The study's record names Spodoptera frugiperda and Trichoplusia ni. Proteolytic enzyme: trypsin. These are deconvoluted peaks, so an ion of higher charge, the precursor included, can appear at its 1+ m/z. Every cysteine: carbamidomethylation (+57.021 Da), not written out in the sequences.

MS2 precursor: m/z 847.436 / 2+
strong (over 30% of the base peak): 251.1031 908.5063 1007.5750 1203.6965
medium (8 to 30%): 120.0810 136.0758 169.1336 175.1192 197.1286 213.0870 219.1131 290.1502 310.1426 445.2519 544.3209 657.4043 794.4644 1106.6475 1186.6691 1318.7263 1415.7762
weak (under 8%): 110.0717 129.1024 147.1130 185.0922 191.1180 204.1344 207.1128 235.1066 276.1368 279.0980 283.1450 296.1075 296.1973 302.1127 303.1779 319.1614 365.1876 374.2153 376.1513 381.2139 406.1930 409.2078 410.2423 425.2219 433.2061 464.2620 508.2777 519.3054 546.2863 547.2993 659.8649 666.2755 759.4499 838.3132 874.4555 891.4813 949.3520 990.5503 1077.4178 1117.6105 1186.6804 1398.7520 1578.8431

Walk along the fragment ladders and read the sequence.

With m/z 847.436 and charge 2+, the precursor has a neutral mass of 1692.857 Da.

y series, read from the C-terminus, starting from water plus a proton (19.018):
y1 175.1192: +156.1014 = R
y2 303.1779: +128.0587 = Q
y3 374.2153: +71.0374 = A
y4 445.2519: +71.0366 = A
y5 544.3209: +99.0690 = V
y6 657.4043: +113.0834 = L/I
y7 794.4644: +137.0601 = H
y8 908.5063: +114.0419 = N
y9 1007.5750: +99.0687 = V
y10 1106.6475: +99.0725 = V
y11 1203.6965: +97.0490 = P
y12 1318.7263: +115.0298 = D
y13 1415.7762: +97.0499 = P
y14 1578.8431: +163.0669 = Y
Last y ion to whole peptide (MH+): 115.02 = D

b ions, from the N-terminus, starting at a proton (1.007):
b2 279.0980: +278.0907 = a gap that may be D + Y, or F + M, or M + M(+15.99) (this step gives no order)
b3 376.1513: +97.0533 = P

Sequence matched: DYPDPVVNHLVAAQR (theoretical mass 1692.858 Da). These steps cannot tell L from I.

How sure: confident
Fragment assignments: 110.07 (imm H), 136.08 (imm Y), 169.13 (internal-PV-CO), 175.12 (y1), 185.09 (internal-PD-CO), 197.13 (internal-PV), 213.09 (internal-PD), 251.10 (a2), 279.10 (b2), 296.20 (internal-PVV), 303.18 (y2), 310.14 (internal-PDP), 374.22 (y3), 376.15 (b3), 409.21 (internal-PDPV), 410.24 (internal-PVVN), 445.25 (y4), 464.26 (internal-VNHL), 508.28 (internal-PDPVV), 544.32 (y5), 547.30 (internal-PVVNH), 657.40 (y6), 659.86 (y12++), 794.46 (y7), 891.48 (y8-NH3), 908.51 (y8), 990.55 (y9-NH3), 1007.58 (y9), 1106.65 (y10), 1186.67 (y11-NH3), 1203.70 (y11), 1318.73 (y12), 1398.75 (y13-NH3), 1415.78 (y13), 1578.84 (y14)